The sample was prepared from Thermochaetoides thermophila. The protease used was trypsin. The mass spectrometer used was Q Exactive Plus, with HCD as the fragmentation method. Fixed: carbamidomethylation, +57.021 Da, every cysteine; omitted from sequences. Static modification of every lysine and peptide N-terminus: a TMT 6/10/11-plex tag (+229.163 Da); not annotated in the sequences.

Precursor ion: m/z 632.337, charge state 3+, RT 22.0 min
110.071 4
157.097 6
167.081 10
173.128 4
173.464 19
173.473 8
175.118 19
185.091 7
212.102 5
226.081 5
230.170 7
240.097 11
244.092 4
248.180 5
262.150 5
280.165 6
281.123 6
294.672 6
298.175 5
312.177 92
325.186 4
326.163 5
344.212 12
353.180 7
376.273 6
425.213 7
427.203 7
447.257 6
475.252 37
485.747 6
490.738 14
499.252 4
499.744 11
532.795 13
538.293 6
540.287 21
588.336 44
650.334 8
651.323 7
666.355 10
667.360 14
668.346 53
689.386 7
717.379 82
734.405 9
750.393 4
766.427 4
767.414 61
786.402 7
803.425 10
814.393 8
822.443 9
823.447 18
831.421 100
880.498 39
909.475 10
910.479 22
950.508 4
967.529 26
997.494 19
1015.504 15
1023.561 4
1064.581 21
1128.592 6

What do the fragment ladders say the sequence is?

Given a precursor m/z of 632.337 and a charge of 3+, the neutral mass equals 1893.989 Da.

y ladder, read from the C-terminal end, beginning with water plus a proton (19.018):
y1 175.118: +156.100 = R
y2 312.177: +137.059 = H
y3 427.203: +115.026 = D
y4 540.287: +113.084 = L/I
y5 668.346: +128.059 = Q
y6 767.414: +99.068 = V
y7 880.498: +113.084 = L/I
y8 967.529: +87.031 = S
y9 1064.581: +97.052 = P
MH+ exceeds the last y ion by 830.42, corresponding to an unread stretch

b ladder (N-terminus first), start = proton (1.007):
b1 344.212: +343.205 = N with the terminal +229.16
b2 475.252: +131.040 = M
b3 588.336: +113.084 = L/I
b4 717.379: +129.043 = E
b5 831.421: +114.042 = N
b7 1015.504: +184.083 = perhaps P + S (order unknown)
b8 1128.592: +113.088 = L/I

The assignment is NMLENPSLVQLDHR, and calculation gives its mass as 1893.993 Da. These steps cannot tell L from I.

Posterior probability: 0.99
Ions assigned: 175.118 y1, 312.177 y2, 427.203 y3, 540.287 y4, 668.346 y5, 767.414 y6, 880.498 y7, 967.529 y8, 1064.581 y9, 532.795 y9^2+, 344.212 b1, 475.252 b2, 588.336 b3, 717.379 b4, 831.421 b5, 1015.504 b7, 1128.592 b8, 650.334 y5-18, 651.323 y5-17, 326.163 y5-17^2+, 750.393 y6-17, 950.508 y8-17, 814.393 b5-17, 997.494 b7-18, 447.257 a2, 689.386 a4, 803.425 a5, 157.097 int PS-28, 167.081 int PS-18, 185.091 int PS, 212.102 int NP, 226.081 int EN-18, 244.092 int EN, 280.165 int PSL-18, 298.175 int PSL, 110.071 imm(H), 230.170 tag ion